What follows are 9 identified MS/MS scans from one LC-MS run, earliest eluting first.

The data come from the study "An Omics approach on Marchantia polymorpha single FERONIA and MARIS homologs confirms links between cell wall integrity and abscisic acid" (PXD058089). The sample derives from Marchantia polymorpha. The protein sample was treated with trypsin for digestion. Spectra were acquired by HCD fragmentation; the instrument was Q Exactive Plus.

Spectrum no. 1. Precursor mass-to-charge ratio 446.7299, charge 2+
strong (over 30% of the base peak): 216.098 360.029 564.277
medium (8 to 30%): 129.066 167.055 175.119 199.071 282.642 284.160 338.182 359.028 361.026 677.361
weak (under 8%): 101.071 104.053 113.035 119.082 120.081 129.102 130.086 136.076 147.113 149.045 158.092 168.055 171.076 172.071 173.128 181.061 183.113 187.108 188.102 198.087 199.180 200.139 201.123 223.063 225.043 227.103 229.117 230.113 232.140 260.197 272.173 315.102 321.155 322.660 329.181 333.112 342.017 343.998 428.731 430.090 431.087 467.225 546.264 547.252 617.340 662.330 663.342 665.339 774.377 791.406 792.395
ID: TNIPEYR
How sure: very strong
Modifications: none
Mass error: +0.2 ppm
Neutral mass: 891.445 Da
Order not shown by the fragments: none
Fragment matches: y(4) = 564.277, b(2) = 216.098, y(2) = 338.182, y(5) = 677.361, y(1) = 175.119, b(2)-NH3 = 199.071, y(4)(2+) = 282.642, a(2) = 188.102, y(3) = 467.225, y(4)-NH3 = 547.252, b(3) = 329.181, b(2)-H2O = 198.087, int PE = 227.103, y(2)-NH3 = 321.155, imm Y = 136.076, y(6) = 791.406, y(1)-NH3 = 158.092, y(6)-NH3 = 774.377, y(4)-H2O = 546.264

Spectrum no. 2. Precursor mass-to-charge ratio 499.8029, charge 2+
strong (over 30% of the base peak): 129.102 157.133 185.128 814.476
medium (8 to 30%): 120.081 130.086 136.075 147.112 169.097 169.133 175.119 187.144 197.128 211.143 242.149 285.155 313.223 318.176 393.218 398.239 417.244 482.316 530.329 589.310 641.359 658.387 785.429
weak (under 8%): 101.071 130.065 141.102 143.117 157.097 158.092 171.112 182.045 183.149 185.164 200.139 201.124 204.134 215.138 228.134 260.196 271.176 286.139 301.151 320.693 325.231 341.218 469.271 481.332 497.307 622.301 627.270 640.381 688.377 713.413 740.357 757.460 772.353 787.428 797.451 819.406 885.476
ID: AIGVQLVNGK
How sure: very strong
Modifications: none
Mass error: -0.8 ppm
Neutral mass: 997.591 Da
Order not shown by the fragments: A1-I2
Fragment matches: a(2) = 157.133, y(8) = 814.476, y(1)-H2O = 129.102, b(2) = 185.128, b(3) = 242.149, y(3) = 318.176, y(6) = 658.387, y(1) = 147.112, int GVQ = 285.155, y(6)-NH3 = 641.359, y(5) = 530.329, y(4) = 417.244, int IGVQ = 398.239, a(4) = 313.223, y(1)-NH3 = 130.086, y(2) = 204.134, int IG-CO = 143.117, imm Q = 101.071, int IG = 171.112, int VQ-CO = 200.139, int GV = 157.097, y(8)-NH3 = 797.451, b(5) = 469.271, b(4) = 341.218, y(3)-NH3 = 301.151, y(7) = 757.460, int VQ = 228.134

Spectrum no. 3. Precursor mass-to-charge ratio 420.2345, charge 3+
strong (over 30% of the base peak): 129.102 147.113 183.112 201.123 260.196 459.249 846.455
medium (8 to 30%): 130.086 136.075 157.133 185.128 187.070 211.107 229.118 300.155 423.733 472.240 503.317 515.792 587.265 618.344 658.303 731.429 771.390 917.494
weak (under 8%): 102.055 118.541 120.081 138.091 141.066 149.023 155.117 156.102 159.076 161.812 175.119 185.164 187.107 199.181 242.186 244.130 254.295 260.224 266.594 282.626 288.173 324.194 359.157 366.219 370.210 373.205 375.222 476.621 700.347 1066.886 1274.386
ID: EVLADLDKDLK
How sure: very strong
Modifications: none
Mass error: +0.0 ppm
Neutral mass: 1257.682 Da
Order not shown by the fragments: E1-V2
Fragment matches: y(2) = 260.196, a(2) = 201.123, y(8)(2+) = 459.249, y(1)-H2O = 129.102, y(1) = 147.113, y(7) = 846.455, int LA-CO = 157.133, y(5) = 618.344, y(8) = 917.494, y(9)(2+) = 515.792, y(7)(2+) = 423.733, y(6) = 731.429, int DLDK = 472.240, y(1)-NH3 = 130.086, int LA = 185.128, int LAD = 300.155, y(4) = 503.317, b(2)-H2O = 211.107, int AD = 187.070, b(2) = 229.118, y(2)-H2O = 242.186, y(6)(2+) = 366.219, int DK = 244.130, y(3) = 375.222, b(3)-H2O = 324.194, a(1) = 102.055, int AD-CO = 159.076, int DKD = 359.157

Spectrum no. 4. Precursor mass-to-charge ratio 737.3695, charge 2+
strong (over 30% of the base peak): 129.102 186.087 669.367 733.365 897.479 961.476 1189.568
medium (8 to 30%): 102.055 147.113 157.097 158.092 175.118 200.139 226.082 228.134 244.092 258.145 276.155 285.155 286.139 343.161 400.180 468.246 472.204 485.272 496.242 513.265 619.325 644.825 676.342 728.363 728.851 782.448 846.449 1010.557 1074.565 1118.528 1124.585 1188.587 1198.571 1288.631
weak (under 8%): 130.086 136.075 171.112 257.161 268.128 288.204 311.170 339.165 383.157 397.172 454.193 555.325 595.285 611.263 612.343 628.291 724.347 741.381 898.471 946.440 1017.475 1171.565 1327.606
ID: GVENIDIGGPSM(ox)IR
How sure: very strong
Modifications: oxidation on M12
Mass error: -3.3 ppm
Neutral mass: 1472.724 Da
Order not shown by the fragments: G1-V2, P10-M12
Fragment matches: y(7) = 733.365, y(9) = 961.476, y(9)-CH4SO = 897.479, y(7)-CH4SO = 669.367, a(2) = 129.102, y(8) = 846.449, y(6) = 676.342, b(2) = 157.097, int EN = 244.092, y(8)-CH4SO = 782.448, y(1)-NH3 = 158.092, y(5) = 619.325, b(5) = 513.265, b(4) = 400.180, y(10) = 1074.565, b(5)-NH3 = 496.242, a(5) = 485.272, imm E = 102.055, a(3) = 258.145, prec-H2O(2+) = 728.363, int NI = 228.134, b(3) = 286.139, int NI-CO = 200.139, prec-NH3(2+) = 728.851, int VEN = 343.161, y(1) = 175.118, y(10)-CH4SO = 1010.557, int ENID = 472.204, int EN-H2O = 226.082, y(6)-CH4SO = 612.343, b(6) = 628.291, b(6)-NH3 = 611.263, y(2) = 288.204, b(7) = 741.381, b(4)-NH3 = 383.157, b(3)-H2O = 268.128, y(11)-NH3 = 1171.565, b(7)-NH3 = 724.347, y(5)-CH4SO = 555.325, int IG = 171.112

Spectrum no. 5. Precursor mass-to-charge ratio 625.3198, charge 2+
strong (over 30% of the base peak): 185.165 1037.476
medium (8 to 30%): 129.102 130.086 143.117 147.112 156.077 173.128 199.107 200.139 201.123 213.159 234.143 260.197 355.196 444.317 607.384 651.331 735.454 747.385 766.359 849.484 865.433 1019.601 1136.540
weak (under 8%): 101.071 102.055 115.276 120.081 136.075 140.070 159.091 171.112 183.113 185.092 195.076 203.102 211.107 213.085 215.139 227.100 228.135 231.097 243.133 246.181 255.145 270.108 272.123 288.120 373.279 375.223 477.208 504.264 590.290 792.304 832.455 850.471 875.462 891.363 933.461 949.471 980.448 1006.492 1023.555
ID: LVGDVDFEEVK
How sure: very strong
Modifications: none
Mass error: +1.0 ppm
Neutral mass: 1248.625 Da
Order not shown by the fragments: none
Fragment matches: a(2) = 185.165, y(9) = 1037.476, b(2) = 213.159, y(1) = 147.112, y(7) = 865.433, y(6) = 766.359, y(1)-H2O = 129.102, y(10) = 1136.540, y(5) = 651.331, y(1)-NH3 = 130.086, int VGD = 272.123, y(2) = 246.181, y(3) = 375.223, imm F = 120.081, y(4) = 504.264, imm E = 102.055, y(8) = 980.448
Probable co-eluting peptide: ETGLNQYAILK (2+), giving b(2) = 231.097, y(2) = 260.197, b(3) = 288.120, y(3) = 373.279, y(4) = 444.317, y(7) = 849.484

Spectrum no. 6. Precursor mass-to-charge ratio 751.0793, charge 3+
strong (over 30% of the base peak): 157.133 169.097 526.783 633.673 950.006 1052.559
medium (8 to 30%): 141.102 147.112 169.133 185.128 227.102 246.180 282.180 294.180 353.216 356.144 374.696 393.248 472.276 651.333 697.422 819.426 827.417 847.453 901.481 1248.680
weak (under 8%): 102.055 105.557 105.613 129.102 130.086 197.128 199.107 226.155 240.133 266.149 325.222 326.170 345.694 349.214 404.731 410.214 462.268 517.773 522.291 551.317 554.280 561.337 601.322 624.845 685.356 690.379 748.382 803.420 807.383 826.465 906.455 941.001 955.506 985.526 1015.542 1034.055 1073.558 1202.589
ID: ALPAPPVVEEPVPEEPKPEVK
How sure: very strong
Modifications: none
Mass error: +0.6 ppm
Neutral mass: 2250.216 Da
Order not shown by the fragments: A1-L2, P6-V7, V8-E10, P11-V12, P16-K17, P18-E19
Fragment matches: y(17)(2+) = 950.006, y(9)(2+) = 526.783, y(9) = 1052.559, a(2) = 157.133, int PA = 169.097, int PPVVEE = 651.333, y(6) = 697.422, y(2) = 246.180, b(3) = 282.180, int PA-CO = 141.102, b(2) = 185.128, y(4) = 472.276, y(11) = 1248.680, y(16)(2+) = 901.481, int PPVV = 393.248, int EEP = 356.144, int EP = 227.102, y(1) = 147.112, int PV-CO = 169.133, int PPV = 294.180, b(4) = 353.216, int PV = 197.128, y(19)(2+) = 1034.055, int PAPPVV = 561.337, int PPVVE = 522.291, y(1)-H2O = 129.102, y(6)(2+) = 349.214, int PVVEE = 554.280, int PK = 226.155, y(7) = 826.465, imm E = 102.055, y(14)(2+) = 803.420, int PAPPV = 462.268, y(8) = 955.506, int EP-CO = 199.107, y(11)(2+) = 624.845, a(4) = 325.222, y(7)-H2O(2+) = 404.731, y(1)-NH3 = 130.086, int EPV = 326.170, y(9)-H2O(2+) = 517.773, y(17)-H2O(2+) = 941.001, int PAP = 266.149, y(18)(2+) = 985.526, int PKPEV = 551.317

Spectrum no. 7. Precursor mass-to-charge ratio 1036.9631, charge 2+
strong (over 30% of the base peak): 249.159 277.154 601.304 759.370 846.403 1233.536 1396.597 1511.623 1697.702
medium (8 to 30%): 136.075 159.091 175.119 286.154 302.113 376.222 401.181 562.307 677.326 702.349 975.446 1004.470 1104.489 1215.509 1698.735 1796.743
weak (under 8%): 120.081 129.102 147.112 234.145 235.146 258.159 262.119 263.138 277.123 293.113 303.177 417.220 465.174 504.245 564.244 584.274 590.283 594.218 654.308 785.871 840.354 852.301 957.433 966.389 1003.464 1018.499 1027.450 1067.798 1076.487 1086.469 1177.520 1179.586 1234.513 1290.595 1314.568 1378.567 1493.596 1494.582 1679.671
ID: IYVWDYEEESGTPSNQR
How sure: very strong
Modifications: none
Mass error: -0.3 ppm
Neutral mass: 2071.912 Da
Order not shown by the fragments: I1-Y2, P13-S14
Fragment matches: y(5) = 601.304, b(2) = 277.154, y(13) = 1511.623, y(8) = 846.403, a(2) = 249.159, y(14) = 1697.702, y(12) = 1396.597, y(11) = 1233.536, y(7) = 759.370, y(10) = 1104.489, b(3) = 376.222, y(9) = 975.446, imm Y = 136.075, y(6) = 702.349, int VWD = 401.181, imm W = 159.091, int WD = 302.113, y(1) = 175.119, b(5) = 677.326, b(4) = 562.307, int VW = 286.154, int YVWD = 564.244, y(14)-H2O(2+) = 840.354, y(5)-NH3 = 584.274, y(10)-H2O = 1086.469, y(3) = 417.220, int WDY = 465.174, y(2) = 303.177, int VW-CO = 258.159, int WDYE = 594.218, int YV = 263.138, y(9)-H2O = 957.433, int YV-CO = 235.146, y(13)-NH3 = 1494.582, int YE = 293.113

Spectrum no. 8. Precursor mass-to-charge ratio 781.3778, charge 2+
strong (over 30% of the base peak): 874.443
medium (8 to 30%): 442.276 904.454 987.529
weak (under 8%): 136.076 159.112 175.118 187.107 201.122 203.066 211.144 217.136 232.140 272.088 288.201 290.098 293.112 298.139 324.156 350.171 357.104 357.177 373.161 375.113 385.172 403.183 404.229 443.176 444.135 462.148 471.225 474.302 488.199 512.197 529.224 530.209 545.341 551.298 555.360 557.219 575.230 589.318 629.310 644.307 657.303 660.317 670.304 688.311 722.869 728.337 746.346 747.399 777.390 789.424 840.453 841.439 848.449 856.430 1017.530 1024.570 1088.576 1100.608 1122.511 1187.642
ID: GDSDSLLPPEFWAK
How sure: very strong
Modifications: none
Mass error: -3.2 ppm
Neutral mass: 1560.741 Da
Order not shown by the fragments: G1-D4, P9-E10, W12-K14
Fragment matches: y(7) = 874.443, y(8) = 987.529, b(6) = 575.230, b(6)-H2O = 557.219, y(6) = 777.390, int PPEFWA = 728.337, b(7)-H2O = 670.304, y(7)-H2O = 856.430, int PPEFW = 657.303, int SDS = 290.098, b(7) = 688.311, b(4) = 375.113, y(2)-NH3 = 201.122, a(7) = 660.317, y(10) = 1187.642, b(4)-H2O = 357.104, int DS = 203.066, y(4) = 551.298, int PPEF = 471.225, b(5)-H2O = 444.135, y(9) = 1100.608, y(3) = 404.229, int LP = 211.144, int SDS-H2O = 272.088, int PPE = 324.156, int SDSL = 403.183, b(5) = 462.148

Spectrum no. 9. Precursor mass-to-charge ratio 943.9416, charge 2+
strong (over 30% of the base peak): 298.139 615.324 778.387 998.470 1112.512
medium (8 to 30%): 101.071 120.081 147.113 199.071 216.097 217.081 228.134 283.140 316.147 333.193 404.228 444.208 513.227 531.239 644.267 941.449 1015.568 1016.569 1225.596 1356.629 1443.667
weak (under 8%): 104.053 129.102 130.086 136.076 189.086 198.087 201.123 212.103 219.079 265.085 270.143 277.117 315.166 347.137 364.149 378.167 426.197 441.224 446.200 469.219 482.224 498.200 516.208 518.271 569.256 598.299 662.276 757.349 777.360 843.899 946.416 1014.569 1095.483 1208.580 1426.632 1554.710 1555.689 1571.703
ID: DTVQSMLNGYYPNAWK
How sure: very strong
Modifications: none
Mass error: +0.9 ppm
Neutral mass: 1885.869 Da
Order not shown by the fragments: D1-T2
Fragment matches: y(5) = 615.324, b(3)-H2O = 298.139, y(9) = 1112.512, y(6) = 778.387, y(8) = 998.470, y(10) = 1225.596, y(12) = 1443.667, b(2) = 217.081, int VQ = 228.134, y(2) = 333.193, b(5)-H2O = 513.227, b(5) = 531.239, int PNA = 283.140, y(11) = 1356.629, b(2)-H2O = 199.071, y(1) = 147.113, b(6)-H2O = 644.267, int QS = 216.097, b(4) = 444.208, imm Q = 101.071, y(3) = 404.228, b(3) = 316.147, y(7) = 941.449, a(2) = 189.086, int PNAW = 469.219, imm M = 104.053, y(9)-NH3 = 1095.483, y(5)-NH3 = 598.299, y(13)-H2O(2+) = 777.360, y(1)-NH3 = 130.086, imm Y = 136.076, int NGYY = 498.200, int YPNA = 446.200, int PN = 212.103, y(10)-NH3 = 1208.580, int QS-H2O = 198.087, int SM = 219.079, b(6) = 662.276, b(7)-H2O = 757.349, y(4) = 518.271, int TV = 201.123, int VQS = 315.166, y(12)-NH3 = 1426.632, y(1)-H2O = 129.102, b(4)-H2O = 426.197, int QSM = 347.137